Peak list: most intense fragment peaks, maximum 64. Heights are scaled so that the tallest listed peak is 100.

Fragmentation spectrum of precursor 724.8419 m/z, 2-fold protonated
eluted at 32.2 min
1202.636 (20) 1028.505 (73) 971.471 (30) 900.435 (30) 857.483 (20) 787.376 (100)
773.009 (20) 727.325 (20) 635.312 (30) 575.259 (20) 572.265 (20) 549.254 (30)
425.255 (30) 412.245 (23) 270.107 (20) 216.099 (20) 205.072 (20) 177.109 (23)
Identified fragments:
- y(5), 575.259
- y(7) +PD, 787.376
- y(8) +L, 900.435
- y(9) +A, 971.471
- y(10) +G, 1028.505
- y(11)-H2O^2, 549.254
- a(2), 177.109
- internal SGA, 216.099
- internal PDG, 270.107
Best hit: GFESGALPDGVEDR
Match confidence: 0.90
PTMs: none; Chemical formula: C61H93N17O24; Error: +7.8 ppm; Share of listed intensity explained: 63%; Backbone bonds with an ion: 5 of 13; Precursor neutral mass: 1447.669 Da; Residues the ladder does not order: G1-S4, P8-D9, G10-R14

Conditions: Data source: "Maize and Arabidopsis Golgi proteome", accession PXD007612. The study covers Arabidopsis thaliana and Zea mays. The study compares the proteomes of ER and Golgi membranes isolated by flotation centrifugation from etiolated maize coleoptiles and young Arabidopsis leaves, focusing on cell wall synthesis enzymes. Maize Golgi membranes were further separated by free-flow electrophoresis into fractions to examine how the proteins are distributed across them. Enzymatic digestion was performed using trypsin. Note that the instrument was TripleTOF 5600.